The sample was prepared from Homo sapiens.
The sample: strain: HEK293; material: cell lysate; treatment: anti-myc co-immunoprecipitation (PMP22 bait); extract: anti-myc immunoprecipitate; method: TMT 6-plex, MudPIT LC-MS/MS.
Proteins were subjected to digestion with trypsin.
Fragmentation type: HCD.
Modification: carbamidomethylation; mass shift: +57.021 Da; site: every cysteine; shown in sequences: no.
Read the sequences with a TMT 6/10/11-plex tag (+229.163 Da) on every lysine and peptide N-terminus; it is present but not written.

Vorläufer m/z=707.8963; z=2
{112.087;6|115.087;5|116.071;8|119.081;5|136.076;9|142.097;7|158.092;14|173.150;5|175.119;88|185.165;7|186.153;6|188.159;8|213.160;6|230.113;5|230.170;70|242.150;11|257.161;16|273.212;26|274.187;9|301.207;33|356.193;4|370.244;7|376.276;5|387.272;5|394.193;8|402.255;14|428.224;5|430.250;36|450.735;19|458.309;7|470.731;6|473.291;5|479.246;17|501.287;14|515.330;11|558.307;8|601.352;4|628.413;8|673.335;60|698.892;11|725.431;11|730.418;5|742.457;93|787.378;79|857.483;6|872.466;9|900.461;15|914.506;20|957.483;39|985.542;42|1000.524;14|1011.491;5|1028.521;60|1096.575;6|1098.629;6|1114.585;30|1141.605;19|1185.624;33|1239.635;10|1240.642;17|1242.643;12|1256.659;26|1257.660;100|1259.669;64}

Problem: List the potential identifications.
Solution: AEAGDNLGALVR
Assignment confidence: 99%
Alternatives: none

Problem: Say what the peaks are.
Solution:
  112.09 immonium R-NH3
  158.09 y1-NH3
  175.12 y1
  185.17 internal-LV-CO
  213.16 internal-LV
  230.17 cleaved tag
  242.15 internal-LGA
  257.16 y2-NH3
  273.21 a1
  274.19 y2
  301.21 b1
  356.19 internal-NLGA
  370.24 y3-NH3
  387.27 y3
  402.26 a2
  430.25 b2
  458.31 y4
  473.29 a3
  501.29 b3
  515.33 y5
  558.31 b4
  628.41 y6
  673.34 b5
  698.89 precursor-H2O^2
  725.43 y7-NH3
  742.46 y7
  787.38 b6
  857.48 y8
  872.47 a7
  900.46 b7
  914.51 y9
  957.48 b8
  985.54 y10
  1000.52 a9
  1011.49 b9-NH3
  1028.52 b9
  1096.58 y11-H2O
  1114.59 y11
  1141.61 b10

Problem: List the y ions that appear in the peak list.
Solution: y1, y2, y3, y4, y5, y6, y7, y8, y9, y10 and y11.

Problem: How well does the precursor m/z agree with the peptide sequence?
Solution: Since the calculated m/z is 707.8962, the error works out to +0.1 ppm.